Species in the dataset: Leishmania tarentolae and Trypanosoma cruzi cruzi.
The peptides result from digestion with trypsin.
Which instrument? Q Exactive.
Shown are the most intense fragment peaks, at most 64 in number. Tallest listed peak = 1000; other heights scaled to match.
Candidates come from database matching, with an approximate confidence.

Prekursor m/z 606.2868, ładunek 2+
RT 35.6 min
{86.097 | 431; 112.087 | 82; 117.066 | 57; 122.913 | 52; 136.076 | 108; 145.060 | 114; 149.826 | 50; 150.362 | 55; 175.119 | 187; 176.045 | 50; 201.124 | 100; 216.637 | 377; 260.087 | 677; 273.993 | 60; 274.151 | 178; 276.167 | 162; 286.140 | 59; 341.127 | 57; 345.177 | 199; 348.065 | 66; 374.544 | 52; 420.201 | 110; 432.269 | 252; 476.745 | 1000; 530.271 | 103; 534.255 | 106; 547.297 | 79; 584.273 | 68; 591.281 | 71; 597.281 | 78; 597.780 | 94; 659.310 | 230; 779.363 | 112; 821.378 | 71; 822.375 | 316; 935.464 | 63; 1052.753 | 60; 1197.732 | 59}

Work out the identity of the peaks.
- 175.119: y1 +R
- 276.167: y2 +T
- 432.269: y3 +R
- 547.297: y4 +D
- 420.201: y6^2 +YE
- 476.745: y7^2 +I
- 534.255: y8^2 +D
- 145.060: b2 +SG
- 260.087: b3 +D
- 530.271: y4-17
- 659.310: y5-17
- 821.378: y6-18
- 822.375: y6-17
- 935.464: y7-17
- 117.066: a2
- 597.281: precursor-18^2
- 597.780: precursor-17^2
- 286.140: internal GDI
- 86.097: immonium L/I
- 112.087: immonium R-17
- 136.076: immonium Y

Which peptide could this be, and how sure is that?
SGDIYEDRTR
Probability: 99%
Runners-up: none close

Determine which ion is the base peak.
The ion observed at m/z 476.745 is y7^2. It represents the last 7 residues (IYEDRTR), charge 2+.

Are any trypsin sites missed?
Yes, 1; the enzyme did not cut after R8.